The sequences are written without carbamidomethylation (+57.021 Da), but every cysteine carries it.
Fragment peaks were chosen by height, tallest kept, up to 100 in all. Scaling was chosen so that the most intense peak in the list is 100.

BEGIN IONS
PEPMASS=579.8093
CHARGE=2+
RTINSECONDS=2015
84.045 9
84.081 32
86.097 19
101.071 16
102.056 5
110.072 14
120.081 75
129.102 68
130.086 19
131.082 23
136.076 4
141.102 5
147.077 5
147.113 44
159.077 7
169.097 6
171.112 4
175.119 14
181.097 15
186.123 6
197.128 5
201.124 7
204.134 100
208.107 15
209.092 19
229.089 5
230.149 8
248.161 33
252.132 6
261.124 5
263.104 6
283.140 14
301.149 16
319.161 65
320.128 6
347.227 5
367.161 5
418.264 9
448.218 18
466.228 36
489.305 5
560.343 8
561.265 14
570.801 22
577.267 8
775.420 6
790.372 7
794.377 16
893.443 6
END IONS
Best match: QPASSQAAAVTK
Assignment confidence: confident
Alternative assignments: none close
Elemental formula: C48H83N15O18
Theoretical neutral mass: 1157.6041 Da
Error: -0.0 ppm
Share of listed intensity explained: 40%
Protein: Calpastatin (cast, A0A8M3ALB2)
Position in protein: 317-328
Protein's organism: Danio rerio
Marked peaks: 84.05 Imm-Q-NH3; 84.08 Imm-K-NH3; 101.07 a1; 129.10 y1-H2O; 130.09 y1-NH3; 147.11 y1; 208.11 b2-H2O; 209.09 b2-NH3; 230.15 y2-H2O; 248.16 y2; 347.23 y3; 367.16 b4-NH3; 418.26 y4; 489.31 y5; 560.34 y6; 570.80 p-H2O++; 775.42 y8; 794.38 b9-H2O; 893.44 b10-H2O

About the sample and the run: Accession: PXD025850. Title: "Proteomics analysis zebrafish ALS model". In terms of species, the sample is from Danio rerio. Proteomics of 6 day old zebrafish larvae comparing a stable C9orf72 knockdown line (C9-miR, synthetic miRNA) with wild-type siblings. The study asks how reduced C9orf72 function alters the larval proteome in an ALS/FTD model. The proteins underwent trypsin digestion. Acquisition instrument: Q Exactive.